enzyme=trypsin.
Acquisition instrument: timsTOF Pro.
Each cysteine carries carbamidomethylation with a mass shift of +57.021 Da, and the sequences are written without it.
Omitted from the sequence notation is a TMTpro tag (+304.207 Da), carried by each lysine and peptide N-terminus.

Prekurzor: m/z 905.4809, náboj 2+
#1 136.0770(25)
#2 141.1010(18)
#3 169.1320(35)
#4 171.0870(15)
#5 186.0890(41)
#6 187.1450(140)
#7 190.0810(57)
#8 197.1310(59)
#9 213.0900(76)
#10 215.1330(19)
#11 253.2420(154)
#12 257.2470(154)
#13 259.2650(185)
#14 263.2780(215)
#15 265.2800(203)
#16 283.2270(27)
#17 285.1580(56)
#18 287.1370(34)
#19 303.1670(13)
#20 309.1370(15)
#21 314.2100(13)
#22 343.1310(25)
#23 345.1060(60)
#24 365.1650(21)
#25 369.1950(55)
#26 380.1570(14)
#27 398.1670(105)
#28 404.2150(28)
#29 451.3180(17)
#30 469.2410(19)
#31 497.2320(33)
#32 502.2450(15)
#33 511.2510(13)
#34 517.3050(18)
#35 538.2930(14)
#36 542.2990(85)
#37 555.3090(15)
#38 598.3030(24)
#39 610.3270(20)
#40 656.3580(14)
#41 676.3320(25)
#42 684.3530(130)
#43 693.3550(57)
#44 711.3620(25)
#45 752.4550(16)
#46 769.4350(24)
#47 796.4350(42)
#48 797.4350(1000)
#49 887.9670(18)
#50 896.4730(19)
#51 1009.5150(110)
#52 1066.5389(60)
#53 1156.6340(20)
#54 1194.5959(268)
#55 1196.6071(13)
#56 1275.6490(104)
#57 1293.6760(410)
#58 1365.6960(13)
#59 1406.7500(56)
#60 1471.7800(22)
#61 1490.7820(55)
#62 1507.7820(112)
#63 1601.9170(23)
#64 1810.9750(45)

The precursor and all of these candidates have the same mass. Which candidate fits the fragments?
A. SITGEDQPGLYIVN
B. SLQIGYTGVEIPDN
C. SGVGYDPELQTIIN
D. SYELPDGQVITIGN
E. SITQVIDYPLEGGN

Best fit: D

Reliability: near certain, 99%
What each peak is:
136.0770 → immonium Y
186.0890 → internal-GQ
190.0810 → y2+
285.1580 → y3-H2O+
303.1670 → y3+
314.2100 → internal-VIT
398.1670 → internal-PDGQ
404.2150 → y4+
497.2320 → internal-PDGQV
517.3050 → y5+
555.3090 → b2+
656.3580 → a3+
684.3530 → b3+
797.4350 → b4+
896.4730 → prec-H2O++
1009.5150 → b6+
1066.5389 → b7+
1194.5959 → b8+
1275.6490 → b9-H2O+
1293.6760 → b9+
1406.7500 → b10+
1490.7820 → b11-NH3+
1507.7820 → b11+